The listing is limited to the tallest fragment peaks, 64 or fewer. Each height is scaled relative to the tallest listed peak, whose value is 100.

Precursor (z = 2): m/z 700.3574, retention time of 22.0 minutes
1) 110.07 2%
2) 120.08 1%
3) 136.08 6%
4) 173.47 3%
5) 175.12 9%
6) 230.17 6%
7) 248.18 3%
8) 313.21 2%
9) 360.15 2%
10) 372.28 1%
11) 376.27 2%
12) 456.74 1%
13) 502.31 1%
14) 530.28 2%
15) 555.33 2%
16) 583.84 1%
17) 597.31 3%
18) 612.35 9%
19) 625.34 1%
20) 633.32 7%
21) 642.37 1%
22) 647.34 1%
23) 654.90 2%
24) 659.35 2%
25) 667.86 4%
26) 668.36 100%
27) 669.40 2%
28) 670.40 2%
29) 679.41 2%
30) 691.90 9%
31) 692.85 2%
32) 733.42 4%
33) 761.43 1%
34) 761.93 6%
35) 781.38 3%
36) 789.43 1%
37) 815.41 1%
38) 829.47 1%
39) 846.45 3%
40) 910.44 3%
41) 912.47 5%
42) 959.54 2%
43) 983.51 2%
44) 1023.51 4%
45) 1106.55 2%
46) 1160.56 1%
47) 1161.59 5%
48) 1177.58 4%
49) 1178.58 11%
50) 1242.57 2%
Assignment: [TMT6plex]-M[Oxidation]LESFGLSDR
Chance of being right: 90%
Other candidates: none
Modifications: a TMT 6/10/11-plex tag on the N-terminus and oxidation on M1; Formula: C57[13C]4H99N14[15N]O20S; Share of listed intensity explained: 57%; Source protein: Uncharacterized protein (CTHT_0070440, G0SHL3); Residues: 296-305; Measured neutral mass: 1398.700 Da; Stretches of unproven order: S4-D9
Ion assignments: 120.08 = immonium F; 175.12 = y1; 230.17 = whole tag; 360.15 = y3-17; 555.33 = b3-64; 642.37 = b4-64; 668.36 = prec-64^2+; 781.38 = y7; 789.43 = b5-64; 846.45 = b6-64; 910.44 = y8; 959.54 = b7-64; 1023.51 = y9; 1161.59 = b9-64

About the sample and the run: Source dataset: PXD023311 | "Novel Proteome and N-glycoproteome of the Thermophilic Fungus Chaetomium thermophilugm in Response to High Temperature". Species sampled: Thermochaetoides thermophila. The proteins were cleaved with trypsin. Instrument: Q Exactive Plus, HCD.